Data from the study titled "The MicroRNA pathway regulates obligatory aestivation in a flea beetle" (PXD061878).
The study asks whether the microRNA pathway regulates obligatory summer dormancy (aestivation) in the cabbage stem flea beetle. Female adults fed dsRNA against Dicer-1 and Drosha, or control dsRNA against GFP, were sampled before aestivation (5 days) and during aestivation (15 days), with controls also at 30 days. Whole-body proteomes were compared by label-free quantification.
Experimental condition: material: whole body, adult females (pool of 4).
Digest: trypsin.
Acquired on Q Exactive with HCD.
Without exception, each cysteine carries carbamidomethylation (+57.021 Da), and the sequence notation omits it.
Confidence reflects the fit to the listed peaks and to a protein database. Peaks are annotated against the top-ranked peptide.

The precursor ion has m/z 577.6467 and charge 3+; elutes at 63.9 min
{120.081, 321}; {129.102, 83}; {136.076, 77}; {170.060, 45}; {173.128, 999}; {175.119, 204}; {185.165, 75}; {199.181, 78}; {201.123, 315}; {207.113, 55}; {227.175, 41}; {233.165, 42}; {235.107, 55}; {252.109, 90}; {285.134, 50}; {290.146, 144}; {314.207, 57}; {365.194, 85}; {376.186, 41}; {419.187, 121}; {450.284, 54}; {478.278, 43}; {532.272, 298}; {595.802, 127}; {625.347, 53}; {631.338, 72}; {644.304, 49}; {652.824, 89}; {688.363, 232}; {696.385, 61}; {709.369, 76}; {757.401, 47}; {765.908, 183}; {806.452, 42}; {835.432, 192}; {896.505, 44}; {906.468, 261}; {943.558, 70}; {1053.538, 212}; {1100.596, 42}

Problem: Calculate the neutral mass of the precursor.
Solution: Taking the proton mass 1.00728 off the m/z and then multiplying by 3 gives 1729.918 Da.

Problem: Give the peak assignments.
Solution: 173.13 -> a2, 120.08 -> immonium F, 201.12 -> b2, 532.27 -> y4, 906.47 -> y8, 688.36 -> y6, 1053.54 -> y9, 175.12 -> y1, 835.43 -> y7, 765.91 -> y13++, 290.15 -> y2, 595.80 -> y10++, 419.19 -> y3, 252.11 -> internal NH, 652.82 -> y11++, 365.19 -> internal LNH, 199.18 -> internal LI-CO, 709.37 -> y12++, 631.34 -> y5, 314.21 -> b3, 285.13 -> internal HF, 644.30 -> y11-NH3++, 757.40 -> y13-NH3++, 896.51 -> b8, 478.28 -> internal ILNH, 1100.60 -> b10, 227.18 -> internal LI

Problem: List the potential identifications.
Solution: SLILNHFAFGVLEDR
Confidence: firm

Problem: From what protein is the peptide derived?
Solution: TGS domain-containing protein (PSYICH_LOCUS10698, A0A9P0GHM6), residues 289 to 303.

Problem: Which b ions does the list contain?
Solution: b2, b3, b8 and b10.

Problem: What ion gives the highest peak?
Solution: mz=173.128; ion=a2; description=the first 2 residues (SL), charge 1+, minus CO